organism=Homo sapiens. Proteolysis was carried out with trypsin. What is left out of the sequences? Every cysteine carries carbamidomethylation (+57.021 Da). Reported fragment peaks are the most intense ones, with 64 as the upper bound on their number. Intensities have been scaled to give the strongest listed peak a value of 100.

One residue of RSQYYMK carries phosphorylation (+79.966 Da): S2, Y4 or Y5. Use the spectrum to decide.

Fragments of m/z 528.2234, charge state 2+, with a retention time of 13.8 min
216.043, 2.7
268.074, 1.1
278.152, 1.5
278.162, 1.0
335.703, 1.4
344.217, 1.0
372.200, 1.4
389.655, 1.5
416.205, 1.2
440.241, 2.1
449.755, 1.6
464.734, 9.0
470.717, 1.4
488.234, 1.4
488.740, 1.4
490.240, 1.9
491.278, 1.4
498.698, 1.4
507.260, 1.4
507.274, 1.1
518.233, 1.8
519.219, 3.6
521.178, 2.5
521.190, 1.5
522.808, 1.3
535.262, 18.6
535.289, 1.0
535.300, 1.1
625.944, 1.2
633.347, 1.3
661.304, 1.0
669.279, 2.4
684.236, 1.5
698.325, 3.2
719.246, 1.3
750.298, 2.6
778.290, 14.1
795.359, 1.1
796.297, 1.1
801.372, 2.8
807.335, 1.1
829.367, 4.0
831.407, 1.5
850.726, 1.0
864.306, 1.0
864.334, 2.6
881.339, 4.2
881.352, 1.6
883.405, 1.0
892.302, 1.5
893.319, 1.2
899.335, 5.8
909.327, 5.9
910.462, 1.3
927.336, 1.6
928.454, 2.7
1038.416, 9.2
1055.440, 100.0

The site is Y5, and the peptide is written RSQYY(ph)MK. y3 at 521.178 and b4 at 535.262: consistent with Y5, not with Y4. The modification must be on Y5, not on S2, to fit y3 at 521.178, b4 at 535.262 and y4 at 684.236.

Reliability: near certain, 99%
Assigned peaks: 278.152 is y2 | 521.178 is y3 | 684.236 is y4 | 899.335 is y6 | 372.200 is b3 | 535.262 is b4 | 778.290 is b5 | 389.655 is b5(2+) | 909.327 is b6 | 881.339 is y6-H2O | 518.233 is b4-NH3 | 892.302 is b6-NH3 | 750.298 is a5 | 519.219 is precursor-H2O(2+) | 1055.440 is precursor | 216.043 is imm Y(ph)